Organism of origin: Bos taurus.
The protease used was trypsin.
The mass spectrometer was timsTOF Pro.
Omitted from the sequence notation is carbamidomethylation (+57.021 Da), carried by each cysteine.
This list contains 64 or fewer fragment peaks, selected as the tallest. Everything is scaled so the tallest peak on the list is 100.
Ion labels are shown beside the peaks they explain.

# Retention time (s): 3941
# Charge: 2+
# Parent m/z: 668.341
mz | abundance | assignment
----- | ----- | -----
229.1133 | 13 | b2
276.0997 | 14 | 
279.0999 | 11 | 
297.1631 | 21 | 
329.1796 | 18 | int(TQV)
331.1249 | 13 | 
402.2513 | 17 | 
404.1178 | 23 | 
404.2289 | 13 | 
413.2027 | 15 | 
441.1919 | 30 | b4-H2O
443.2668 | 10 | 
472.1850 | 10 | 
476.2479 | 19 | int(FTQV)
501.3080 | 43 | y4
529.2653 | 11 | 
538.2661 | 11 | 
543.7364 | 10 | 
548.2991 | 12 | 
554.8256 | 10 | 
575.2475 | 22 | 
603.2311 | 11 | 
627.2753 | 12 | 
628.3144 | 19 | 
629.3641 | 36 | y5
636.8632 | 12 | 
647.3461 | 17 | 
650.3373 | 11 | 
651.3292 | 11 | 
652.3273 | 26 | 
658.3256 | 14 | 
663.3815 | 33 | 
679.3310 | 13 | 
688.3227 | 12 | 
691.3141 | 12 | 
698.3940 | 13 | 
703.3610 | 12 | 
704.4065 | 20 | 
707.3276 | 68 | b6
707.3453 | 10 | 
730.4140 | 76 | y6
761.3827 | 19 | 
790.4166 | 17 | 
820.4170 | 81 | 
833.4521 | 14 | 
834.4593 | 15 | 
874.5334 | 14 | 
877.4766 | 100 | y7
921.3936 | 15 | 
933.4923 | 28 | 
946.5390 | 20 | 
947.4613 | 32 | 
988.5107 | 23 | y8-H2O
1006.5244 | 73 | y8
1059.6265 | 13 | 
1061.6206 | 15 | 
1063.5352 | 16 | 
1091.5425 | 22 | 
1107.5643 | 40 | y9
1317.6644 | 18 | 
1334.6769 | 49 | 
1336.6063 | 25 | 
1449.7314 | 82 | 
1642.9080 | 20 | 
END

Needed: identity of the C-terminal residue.
That is arginine (R).

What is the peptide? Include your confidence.
DLTEFTQVVQR, 0.99

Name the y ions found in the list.
y4, y5, y6, y7, y8 and y9.

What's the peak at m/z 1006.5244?
m/z 1006.5244 is due to y8, that is, the last 8 residues (EFTQVVQR), charge 1+.

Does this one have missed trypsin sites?
No.

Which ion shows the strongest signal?
mz=877.4766; ion=y7; description=the last 7 residues (FTQVVQR), charge 1+